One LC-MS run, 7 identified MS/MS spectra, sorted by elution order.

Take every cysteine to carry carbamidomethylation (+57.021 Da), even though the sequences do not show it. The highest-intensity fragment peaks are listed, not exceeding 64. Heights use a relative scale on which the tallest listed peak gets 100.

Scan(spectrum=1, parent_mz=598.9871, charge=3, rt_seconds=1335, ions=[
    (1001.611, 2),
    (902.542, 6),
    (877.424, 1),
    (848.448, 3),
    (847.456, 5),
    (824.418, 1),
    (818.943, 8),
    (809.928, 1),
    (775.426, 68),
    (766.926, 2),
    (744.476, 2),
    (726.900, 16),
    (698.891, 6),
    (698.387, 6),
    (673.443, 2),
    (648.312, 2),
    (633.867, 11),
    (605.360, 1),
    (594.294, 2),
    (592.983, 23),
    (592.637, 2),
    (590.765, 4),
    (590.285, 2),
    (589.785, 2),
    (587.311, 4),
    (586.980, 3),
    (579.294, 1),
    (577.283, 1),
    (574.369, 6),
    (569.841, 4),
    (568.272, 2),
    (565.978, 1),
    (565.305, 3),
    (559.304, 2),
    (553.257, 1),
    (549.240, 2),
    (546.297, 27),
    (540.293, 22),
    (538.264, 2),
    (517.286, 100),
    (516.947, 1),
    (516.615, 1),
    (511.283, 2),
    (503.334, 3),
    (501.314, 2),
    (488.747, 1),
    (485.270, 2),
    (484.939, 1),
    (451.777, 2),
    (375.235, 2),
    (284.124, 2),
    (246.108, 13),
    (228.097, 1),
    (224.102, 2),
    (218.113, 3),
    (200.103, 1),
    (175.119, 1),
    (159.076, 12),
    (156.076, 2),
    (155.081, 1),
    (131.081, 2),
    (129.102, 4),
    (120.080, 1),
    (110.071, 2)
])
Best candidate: TGSPGEGAHVSAAVAKTVR - almost certain
Error: +0.6 ppm
Matched intensity: 81%
Cleavages seen: 16 of 18
Peak assignments: 110.071: H immonium, 131.081: a2, 155.081: int(PG), 159.076: b2, 175.119: y1, 218.113: a3, 228.097: b3-H2O, 246.108: b3, 284.124: int(PGE), 375.235: y3, 451.777: y9 2+, 501.314: y10 2+, 503.334: y4, 517.286: y16 3+, 546.297: y17 3+, 549.240: int(PGEGAH), 565.305: y18 3+, 569.841: y11 2+, 574.369: y5, 592.983: prec-H2O 3+, 605.360: y12 2+, 633.867: y13 2+, 673.443: y6, 698.387: y14 2+, 698.891: y14 2+ 13C, 726.900: y15 2+, 744.476: y7, 766.926: y16-NH3 2+, 775.426: y16 2+, 809.928: y17-H2O 2+, 818.943: y17 2+, 847.456: y18 2+, 902.542: y9, 1001.611: y10

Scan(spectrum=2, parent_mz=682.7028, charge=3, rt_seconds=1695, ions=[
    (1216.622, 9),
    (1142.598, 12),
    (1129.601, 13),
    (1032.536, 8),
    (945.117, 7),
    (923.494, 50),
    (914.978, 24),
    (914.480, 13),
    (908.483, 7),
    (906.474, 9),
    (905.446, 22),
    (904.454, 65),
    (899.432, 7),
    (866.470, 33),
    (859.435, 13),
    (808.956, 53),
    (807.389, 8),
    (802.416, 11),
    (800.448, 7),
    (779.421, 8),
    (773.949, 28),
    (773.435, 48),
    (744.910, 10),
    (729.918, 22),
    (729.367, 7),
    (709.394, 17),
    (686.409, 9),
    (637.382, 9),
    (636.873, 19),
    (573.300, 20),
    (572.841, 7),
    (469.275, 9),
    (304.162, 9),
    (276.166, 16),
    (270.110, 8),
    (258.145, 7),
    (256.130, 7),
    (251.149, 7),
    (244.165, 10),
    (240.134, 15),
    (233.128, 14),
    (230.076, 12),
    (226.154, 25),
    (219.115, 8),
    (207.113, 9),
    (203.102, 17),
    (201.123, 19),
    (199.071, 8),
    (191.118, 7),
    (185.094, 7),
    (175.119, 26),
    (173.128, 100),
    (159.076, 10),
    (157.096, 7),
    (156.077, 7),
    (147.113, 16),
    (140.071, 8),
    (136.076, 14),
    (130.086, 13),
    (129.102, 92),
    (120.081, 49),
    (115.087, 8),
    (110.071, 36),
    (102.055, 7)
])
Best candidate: SINDASSVLTSQRISSRPK - almost certain
Error: +0.0 ppm
Matched intensity: 47%
Cleavages seen: 9 of 18
Peak assignments: 129.102: y1-H2O, 130.086: y1-NH3, 147.113: y1, 173.128: a2, 201.123: b2, 226.154: y2-H2O, 244.165: y2, 636.873: y11 2+, 686.409: y12 2+, 729.918: y13 2+, 773.435: y14 2+, 800.448: y15-NH3 2+, 808.956: y15 2+, 866.470: y16 2+, 914.480: y17-H2O 2+, 914.978: y17-NH3 2+, 923.494: y17 2+

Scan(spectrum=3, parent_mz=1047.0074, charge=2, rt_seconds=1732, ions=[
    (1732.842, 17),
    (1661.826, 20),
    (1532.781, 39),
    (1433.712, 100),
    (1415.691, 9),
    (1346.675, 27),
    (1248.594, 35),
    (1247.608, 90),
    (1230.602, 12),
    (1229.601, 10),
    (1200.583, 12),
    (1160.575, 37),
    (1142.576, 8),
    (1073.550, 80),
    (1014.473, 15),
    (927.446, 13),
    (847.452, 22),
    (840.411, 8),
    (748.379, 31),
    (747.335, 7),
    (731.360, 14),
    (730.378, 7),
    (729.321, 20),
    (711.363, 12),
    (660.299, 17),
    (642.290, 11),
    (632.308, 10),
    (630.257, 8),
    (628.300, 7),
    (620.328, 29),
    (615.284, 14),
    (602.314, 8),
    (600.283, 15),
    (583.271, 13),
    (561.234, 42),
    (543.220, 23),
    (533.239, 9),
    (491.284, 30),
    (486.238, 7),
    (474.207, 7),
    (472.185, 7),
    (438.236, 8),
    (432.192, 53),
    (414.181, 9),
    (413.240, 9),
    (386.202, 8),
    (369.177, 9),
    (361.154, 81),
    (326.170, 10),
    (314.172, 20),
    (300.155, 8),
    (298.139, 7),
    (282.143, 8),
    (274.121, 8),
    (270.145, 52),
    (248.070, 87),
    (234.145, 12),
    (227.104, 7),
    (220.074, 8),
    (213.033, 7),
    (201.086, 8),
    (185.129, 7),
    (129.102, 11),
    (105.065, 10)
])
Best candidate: SCLAEVSVSSPEVQEKESK - almost certain
Error: +0.4 ppm
Matched intensity: 82%
Cleavages seen: 14 of 18
Peak assignments: 129.102: y1-H2O, 185.129: int(LA), 201.086: int(AE), 220.074: a2, 227.104: int(PE), 234.145: y2, 248.070: b2, 274.121: int(CL), 282.143: int(AEV-H2O), 300.155: int(AEV), 314.172: int(LAE), 326.170: int(PEV), 361.154: b3, 386.202: int(QEK), 413.240: int(LAEV), 414.181: b4-H2O, 432.192: b4, 491.284: y4, 533.239: a5, 543.220: b5-H2O, 561.234: b5, 583.271: int(PEVQE), 602.314: y5-H2O, 620.328: y5, 632.308: a6, 642.290: b6-H2O, 660.299: b6, 711.363: int(PEVQEK), 729.321: b7-H2O, 730.378: y6-H2O, 731.360: y6-NH3, 747.335: b7, 748.379: y6, 847.452: y7, 1073.550: y9, 1142.576: y10-H2O, 1160.575: y10, 1229.601: y11-H2O, 1230.602: y11-H2O 13C, 1247.608: y11, 1346.675: y12, 1415.691: y13-H2O, 1433.712: y13, 1532.781: y14, 1661.826: y15, 1732.842: y16

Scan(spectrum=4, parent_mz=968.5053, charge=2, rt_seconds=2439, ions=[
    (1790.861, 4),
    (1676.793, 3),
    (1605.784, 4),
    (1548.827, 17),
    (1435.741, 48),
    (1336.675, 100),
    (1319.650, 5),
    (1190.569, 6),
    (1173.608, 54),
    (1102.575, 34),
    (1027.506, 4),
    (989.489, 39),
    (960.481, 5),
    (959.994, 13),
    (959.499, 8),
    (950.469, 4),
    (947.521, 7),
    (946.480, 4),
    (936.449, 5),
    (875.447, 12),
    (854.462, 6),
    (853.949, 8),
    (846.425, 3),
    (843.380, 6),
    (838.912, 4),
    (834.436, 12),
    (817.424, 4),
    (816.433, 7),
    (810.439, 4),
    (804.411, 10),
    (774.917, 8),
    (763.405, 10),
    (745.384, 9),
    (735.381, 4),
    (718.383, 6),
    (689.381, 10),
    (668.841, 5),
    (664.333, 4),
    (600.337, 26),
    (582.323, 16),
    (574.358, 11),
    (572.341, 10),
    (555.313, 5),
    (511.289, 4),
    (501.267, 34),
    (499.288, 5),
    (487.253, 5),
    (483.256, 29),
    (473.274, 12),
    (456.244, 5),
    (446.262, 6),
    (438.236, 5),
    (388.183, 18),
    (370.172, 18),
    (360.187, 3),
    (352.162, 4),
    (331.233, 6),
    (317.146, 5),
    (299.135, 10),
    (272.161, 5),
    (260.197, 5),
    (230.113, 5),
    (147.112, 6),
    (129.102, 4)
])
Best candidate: TGASALVYAINADDKDALK - almost certain
Error: +0.6 ppm
Matched intensity: 88%
Cleavages seen: 16 of 18
Peak assignments: 129.102: y1-H2O, 147.112: y1, 230.113: b3, 260.197: y2, 272.161: int(SAL), 299.135: b4-H2O, 317.146: b4, 331.233: y3, 360.187: a5, 370.172: b5-H2O, 388.183: b5, 446.262: y4, 473.274: a6, 483.256: b6-H2O, 501.267: b6, 572.341: a7, 574.358: y5, 582.323: b7-H2O, 600.337: b7, 668.841: y12 2+, 689.381: y6, 718.383: y13 2+, 745.384: b8-H2O, 763.405: b8, 774.917: y14 2+, 804.411: y7, 810.439: y15 2+, 816.433: b9-H2O, 834.436: b9, 838.912: b17 2+, 853.949: y16 2+, 875.447: y8, 947.521: b10, 959.499: prec-H2O 2+, 959.994: prec-NH3 2+, 989.489: y9, 1102.575: y10, 1173.608: y11, 1319.650: y12-NH3, 1336.675: y12, 1435.741: y13, 1548.827: y14, 1605.784: b16

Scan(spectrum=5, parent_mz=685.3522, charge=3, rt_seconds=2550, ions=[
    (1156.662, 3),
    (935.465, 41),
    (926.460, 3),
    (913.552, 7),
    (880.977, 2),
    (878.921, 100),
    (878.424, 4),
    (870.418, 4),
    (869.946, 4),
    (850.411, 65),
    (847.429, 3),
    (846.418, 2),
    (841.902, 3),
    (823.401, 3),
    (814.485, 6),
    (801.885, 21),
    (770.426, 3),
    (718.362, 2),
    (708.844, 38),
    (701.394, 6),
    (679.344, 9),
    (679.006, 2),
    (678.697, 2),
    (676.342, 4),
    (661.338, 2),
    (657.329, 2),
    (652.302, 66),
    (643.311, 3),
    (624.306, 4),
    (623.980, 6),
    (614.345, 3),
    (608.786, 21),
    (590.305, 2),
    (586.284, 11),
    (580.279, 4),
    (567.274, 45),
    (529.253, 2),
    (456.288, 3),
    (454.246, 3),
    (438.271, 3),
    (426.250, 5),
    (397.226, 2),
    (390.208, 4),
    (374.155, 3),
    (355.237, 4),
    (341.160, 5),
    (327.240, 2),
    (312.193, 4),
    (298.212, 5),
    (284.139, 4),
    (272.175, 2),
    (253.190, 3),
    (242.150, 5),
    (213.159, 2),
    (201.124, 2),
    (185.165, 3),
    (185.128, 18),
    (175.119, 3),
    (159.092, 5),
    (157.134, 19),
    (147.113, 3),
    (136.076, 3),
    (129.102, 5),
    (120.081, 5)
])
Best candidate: ALLGPWLSGPQGTDRDQSR - almost certain
Error: +0.3 ppm
Matched intensity: 74%
Cleavages seen: 11 of 18
Peak assignments: 157.134: a2, 159.092: W immonium, 175.119: y1, 185.128: b2, 201.124: int(LS), 284.139: int(PW), 298.212: b3, 327.240: a4, 341.160: int(GPW), 355.237: b4, 390.208: y3, 397.226: int(PWL), 454.246: int(LGPW), 580.279: y10 2+, 586.284: y16 3+, 608.786: y11 2+, 623.980: y17 3+, 652.302: y12 2+, 661.338: y5, 679.344: prec-H2O 3+, 708.844: y13 2+, 801.885: y14 2+, 841.902: y15-NH3 2+, 850.411: y15 2+, 878.921: y16 2+, 926.460: y17-H2O 2+, 935.465: y17 2+

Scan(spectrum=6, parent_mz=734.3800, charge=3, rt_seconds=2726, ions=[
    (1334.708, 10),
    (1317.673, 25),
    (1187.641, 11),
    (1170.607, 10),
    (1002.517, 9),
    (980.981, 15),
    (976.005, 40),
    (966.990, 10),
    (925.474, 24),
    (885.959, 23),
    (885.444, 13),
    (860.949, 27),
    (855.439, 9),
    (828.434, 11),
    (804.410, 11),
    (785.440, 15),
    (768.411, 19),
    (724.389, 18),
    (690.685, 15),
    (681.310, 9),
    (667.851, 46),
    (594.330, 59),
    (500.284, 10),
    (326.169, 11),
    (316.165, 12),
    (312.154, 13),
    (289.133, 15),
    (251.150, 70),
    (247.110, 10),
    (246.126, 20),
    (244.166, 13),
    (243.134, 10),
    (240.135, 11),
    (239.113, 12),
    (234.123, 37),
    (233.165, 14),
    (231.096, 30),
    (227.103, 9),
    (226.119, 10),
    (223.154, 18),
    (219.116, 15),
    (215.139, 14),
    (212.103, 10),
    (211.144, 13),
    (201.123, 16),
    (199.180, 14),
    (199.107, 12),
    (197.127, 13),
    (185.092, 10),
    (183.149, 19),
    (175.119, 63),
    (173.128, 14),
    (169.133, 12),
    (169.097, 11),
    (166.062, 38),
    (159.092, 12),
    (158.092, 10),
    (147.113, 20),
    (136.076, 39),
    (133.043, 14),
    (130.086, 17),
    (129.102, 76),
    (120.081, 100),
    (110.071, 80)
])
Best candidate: IHTELCLPAFFSPAGTQRR - highly likely
Error: -1.3 ppm
Matched intensity: 59%
Cleavages seen: 8 of 18
Peak assignments: 110.071: H immonium, 120.081: F immonium, 133.043: C(cam) immonium, 158.092: y1-NH3, 169.097: int(PA), 175.119: y1, 183.149: int(LP-CO), 185.092: int(SP), 211.144: int(LP), 215.139: int(EL-CO), 223.154: a2, 226.119: int(PAG), 231.096: int(TE), 239.113: int(HT), 243.134: int(EL), 251.150: b2, 316.165: int(PAF), 594.330: b5, 667.851: y12 2+, 724.389: y13 2+, 768.411: y7-NH3, 785.440: y7, 804.410: y14 2+, 855.439: y8-NH3, 860.949: y15 2+, 925.474: y16 2+, 966.990: y17-H2O 2+, 976.005: y17 2+, 1002.517: y9-NH3, 1317.673: y12-NH3, 1334.708: y12

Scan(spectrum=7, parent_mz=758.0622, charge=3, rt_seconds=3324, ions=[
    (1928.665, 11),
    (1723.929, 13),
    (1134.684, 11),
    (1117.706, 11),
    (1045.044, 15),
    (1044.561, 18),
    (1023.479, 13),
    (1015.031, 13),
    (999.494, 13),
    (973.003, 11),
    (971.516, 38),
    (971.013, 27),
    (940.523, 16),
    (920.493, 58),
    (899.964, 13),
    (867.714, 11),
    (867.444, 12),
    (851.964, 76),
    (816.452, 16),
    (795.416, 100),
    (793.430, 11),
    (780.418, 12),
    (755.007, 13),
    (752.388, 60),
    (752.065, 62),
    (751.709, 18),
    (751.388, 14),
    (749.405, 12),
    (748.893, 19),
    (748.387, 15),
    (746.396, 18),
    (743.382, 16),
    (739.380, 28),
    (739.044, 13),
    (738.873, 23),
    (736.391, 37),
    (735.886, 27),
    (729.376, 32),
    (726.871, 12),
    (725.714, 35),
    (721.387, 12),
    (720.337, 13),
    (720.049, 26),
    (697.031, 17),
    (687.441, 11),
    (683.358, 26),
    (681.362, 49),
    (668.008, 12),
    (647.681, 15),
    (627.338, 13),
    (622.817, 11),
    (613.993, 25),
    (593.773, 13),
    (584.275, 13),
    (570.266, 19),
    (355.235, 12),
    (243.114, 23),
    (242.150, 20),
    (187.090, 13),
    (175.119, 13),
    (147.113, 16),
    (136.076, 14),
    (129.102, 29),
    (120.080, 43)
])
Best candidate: PSFTHILDSIQEELRPSFR - highly likely
Error: -0.0 ppm
Matched intensity: 50%
Cleavages seen: 9 of 18
Peak assignments: 120.080: F immonium, 175.119: y1, 242.150: int(IQ), 570.266: b5, 647.681: y16 3+, 681.362: y11 2+, 683.358: b6, 725.714: y18 3+, 738.873: y12 2+, 739.380: y12 2+ 13C, 752.065: prec-H2O 3+, 752.388: prec-NH3 3+, 795.416: y13 2+, 851.964: y14 2+, 920.493: y15 2+, 971.013: y16 2+, 971.516: y16 2+ 13C, 1044.561: y17 2+

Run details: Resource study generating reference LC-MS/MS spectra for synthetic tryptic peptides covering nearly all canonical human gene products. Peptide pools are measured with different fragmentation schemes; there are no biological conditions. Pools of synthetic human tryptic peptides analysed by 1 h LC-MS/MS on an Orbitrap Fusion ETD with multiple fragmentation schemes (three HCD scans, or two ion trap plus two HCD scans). Sample conditions: run type: standard. Precursors were fragmented using HCD. Source: synthetic peptides.